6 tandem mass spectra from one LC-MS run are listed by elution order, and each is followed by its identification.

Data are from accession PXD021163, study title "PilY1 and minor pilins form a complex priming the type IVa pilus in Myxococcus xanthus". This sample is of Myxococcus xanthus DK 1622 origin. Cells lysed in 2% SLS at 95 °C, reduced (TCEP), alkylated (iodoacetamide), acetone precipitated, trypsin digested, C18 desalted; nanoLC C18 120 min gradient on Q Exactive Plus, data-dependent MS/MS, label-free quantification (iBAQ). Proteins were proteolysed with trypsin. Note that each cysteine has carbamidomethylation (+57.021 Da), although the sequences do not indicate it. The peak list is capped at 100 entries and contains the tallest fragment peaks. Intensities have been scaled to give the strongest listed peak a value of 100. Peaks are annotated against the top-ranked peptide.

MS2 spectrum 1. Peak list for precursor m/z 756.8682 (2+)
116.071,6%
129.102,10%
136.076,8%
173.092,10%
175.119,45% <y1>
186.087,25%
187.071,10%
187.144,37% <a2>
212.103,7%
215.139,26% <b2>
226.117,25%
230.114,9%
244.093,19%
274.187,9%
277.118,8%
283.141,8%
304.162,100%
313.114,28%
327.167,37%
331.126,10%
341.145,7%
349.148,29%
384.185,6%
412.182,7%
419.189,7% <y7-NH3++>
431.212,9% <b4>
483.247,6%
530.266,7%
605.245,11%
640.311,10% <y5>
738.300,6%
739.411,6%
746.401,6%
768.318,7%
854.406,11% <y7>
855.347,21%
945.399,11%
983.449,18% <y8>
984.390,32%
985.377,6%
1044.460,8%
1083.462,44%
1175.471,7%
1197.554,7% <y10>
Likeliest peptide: TLTDVEVN(deam)EAHQR (high, 95%) or TLTDVEVNEAHQ(deam)R (very low, 5%)
Intensity explained: 23%

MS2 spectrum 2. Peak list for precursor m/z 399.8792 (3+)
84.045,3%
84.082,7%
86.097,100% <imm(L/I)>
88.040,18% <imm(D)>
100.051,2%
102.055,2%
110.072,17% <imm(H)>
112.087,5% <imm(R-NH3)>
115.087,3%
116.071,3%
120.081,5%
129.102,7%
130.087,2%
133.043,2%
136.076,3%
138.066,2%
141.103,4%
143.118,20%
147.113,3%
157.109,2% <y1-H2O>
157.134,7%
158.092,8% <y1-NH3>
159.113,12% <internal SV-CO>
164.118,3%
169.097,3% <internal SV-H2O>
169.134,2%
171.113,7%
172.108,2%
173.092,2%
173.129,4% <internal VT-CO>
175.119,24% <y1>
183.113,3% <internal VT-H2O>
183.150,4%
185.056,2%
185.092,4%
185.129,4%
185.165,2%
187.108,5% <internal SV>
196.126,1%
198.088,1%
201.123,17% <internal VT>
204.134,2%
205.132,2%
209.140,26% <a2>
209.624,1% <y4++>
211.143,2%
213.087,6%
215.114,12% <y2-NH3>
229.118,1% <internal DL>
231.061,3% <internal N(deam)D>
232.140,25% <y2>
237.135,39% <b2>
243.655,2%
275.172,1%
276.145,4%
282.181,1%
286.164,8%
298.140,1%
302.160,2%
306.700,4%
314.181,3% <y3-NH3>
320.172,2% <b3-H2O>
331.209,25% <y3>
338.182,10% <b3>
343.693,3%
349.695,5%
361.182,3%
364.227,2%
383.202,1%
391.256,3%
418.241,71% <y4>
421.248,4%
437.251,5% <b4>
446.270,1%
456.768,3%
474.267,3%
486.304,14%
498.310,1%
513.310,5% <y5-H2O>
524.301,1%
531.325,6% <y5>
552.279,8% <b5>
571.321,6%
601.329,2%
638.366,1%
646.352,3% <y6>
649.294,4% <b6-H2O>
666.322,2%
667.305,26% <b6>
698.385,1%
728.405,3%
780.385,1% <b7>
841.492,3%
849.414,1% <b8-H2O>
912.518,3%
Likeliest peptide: HVTVN(deam)DLSVGR (very high, 99%)
Intensity explained: 70%

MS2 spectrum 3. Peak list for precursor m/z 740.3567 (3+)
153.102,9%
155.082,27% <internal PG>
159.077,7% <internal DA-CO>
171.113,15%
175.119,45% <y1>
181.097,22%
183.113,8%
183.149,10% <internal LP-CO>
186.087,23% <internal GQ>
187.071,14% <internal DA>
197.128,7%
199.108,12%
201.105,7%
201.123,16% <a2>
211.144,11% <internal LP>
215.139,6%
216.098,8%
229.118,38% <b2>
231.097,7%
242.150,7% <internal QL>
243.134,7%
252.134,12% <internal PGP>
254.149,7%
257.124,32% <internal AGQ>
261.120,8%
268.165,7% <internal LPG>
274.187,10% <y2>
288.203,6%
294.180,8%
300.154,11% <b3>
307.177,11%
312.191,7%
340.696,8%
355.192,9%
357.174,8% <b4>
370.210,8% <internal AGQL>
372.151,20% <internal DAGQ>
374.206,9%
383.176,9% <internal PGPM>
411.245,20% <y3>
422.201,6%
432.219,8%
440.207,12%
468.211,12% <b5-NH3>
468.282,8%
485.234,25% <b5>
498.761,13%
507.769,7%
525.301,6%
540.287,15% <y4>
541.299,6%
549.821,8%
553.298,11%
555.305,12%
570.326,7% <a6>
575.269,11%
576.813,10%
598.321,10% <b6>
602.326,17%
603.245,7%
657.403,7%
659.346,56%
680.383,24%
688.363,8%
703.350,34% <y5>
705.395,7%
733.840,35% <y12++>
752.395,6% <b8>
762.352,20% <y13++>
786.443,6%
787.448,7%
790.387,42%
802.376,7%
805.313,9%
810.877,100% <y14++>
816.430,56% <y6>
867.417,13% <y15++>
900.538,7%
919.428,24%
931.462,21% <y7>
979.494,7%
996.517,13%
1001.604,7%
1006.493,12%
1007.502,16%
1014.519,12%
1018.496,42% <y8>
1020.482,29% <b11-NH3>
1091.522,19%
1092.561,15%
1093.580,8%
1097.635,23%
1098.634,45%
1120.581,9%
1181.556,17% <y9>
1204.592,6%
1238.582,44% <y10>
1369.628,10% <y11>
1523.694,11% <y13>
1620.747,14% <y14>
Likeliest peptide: LDAGQLPGPMGYSDLYEHVR with an M+1 precursor (very high, 99%)
Intensity explained: 54%

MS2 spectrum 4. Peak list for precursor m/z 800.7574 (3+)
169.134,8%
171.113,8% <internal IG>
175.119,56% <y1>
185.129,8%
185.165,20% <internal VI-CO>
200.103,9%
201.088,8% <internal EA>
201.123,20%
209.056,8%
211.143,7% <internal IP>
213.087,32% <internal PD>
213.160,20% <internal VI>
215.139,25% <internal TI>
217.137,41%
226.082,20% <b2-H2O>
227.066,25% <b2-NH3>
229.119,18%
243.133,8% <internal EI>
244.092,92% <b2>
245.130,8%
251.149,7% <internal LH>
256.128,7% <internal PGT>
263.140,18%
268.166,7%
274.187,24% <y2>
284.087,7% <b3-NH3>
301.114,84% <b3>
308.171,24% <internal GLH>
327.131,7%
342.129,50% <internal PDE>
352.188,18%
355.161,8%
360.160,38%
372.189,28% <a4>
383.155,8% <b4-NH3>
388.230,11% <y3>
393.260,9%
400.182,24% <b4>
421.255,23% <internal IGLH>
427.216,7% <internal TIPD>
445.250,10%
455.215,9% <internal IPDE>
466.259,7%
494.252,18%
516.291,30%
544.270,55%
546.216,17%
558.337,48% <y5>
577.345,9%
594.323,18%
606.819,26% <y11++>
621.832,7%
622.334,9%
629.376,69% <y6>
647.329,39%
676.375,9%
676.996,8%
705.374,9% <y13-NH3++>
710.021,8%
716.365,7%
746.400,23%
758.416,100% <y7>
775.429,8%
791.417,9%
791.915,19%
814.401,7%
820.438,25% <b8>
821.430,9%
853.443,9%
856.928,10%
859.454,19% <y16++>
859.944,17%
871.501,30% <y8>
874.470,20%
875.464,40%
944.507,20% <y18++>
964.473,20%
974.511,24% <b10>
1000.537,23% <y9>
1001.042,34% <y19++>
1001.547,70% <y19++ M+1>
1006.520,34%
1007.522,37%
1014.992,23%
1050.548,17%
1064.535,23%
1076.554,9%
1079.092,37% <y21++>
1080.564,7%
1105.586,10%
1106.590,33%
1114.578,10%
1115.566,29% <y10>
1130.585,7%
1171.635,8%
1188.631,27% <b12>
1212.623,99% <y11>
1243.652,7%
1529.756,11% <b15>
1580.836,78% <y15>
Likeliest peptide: N(deam)QGVIGLHPGTIPDEIEAGLNVR (high, 90%) or NQ(deam)GVIGLHPGTIPDEIEAGLNVR (very low, 5%)
Intensity explained: 61%

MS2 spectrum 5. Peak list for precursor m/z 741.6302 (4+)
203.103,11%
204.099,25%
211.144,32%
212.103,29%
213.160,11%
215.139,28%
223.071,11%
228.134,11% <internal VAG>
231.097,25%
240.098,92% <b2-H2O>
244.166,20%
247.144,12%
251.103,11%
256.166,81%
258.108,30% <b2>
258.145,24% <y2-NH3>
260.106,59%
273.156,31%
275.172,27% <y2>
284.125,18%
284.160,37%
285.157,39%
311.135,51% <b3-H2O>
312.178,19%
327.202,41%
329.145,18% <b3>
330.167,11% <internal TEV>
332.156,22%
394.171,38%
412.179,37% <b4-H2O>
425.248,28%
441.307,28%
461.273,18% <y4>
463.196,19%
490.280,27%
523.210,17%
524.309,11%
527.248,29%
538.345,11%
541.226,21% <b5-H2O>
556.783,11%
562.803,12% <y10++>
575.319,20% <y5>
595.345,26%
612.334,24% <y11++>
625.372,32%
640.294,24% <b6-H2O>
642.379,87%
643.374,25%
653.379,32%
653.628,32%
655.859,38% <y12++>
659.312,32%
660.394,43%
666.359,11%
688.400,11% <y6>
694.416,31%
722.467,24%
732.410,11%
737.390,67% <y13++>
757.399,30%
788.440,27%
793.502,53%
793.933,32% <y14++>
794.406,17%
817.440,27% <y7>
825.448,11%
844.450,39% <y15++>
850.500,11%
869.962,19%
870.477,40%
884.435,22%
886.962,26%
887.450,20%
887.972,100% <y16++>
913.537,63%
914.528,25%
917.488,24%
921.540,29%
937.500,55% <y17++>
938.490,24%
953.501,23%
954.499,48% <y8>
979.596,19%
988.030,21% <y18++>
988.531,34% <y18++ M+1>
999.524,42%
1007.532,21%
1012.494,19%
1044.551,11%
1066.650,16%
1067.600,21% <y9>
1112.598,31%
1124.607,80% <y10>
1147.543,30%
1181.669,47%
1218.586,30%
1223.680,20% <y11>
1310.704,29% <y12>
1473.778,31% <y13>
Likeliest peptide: EQATEVAGTTTVSTIYSVGLHELNSVQK with an M+1 precursor (very high, 99%)
Intensity explained: 36%

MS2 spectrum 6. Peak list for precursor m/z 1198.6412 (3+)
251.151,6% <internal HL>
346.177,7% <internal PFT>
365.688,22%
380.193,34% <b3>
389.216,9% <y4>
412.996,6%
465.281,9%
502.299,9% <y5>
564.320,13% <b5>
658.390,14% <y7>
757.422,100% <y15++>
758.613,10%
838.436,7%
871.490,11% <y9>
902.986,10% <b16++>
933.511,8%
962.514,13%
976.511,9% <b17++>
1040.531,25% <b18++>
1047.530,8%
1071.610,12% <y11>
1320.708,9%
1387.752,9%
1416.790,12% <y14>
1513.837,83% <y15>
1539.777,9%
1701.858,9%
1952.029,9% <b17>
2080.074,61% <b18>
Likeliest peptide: LEHLALTVLREDLDEGFQPPFTTVNVGVIQGGK with an M+1 precursor (high, 90%)
Intensity explained: 78%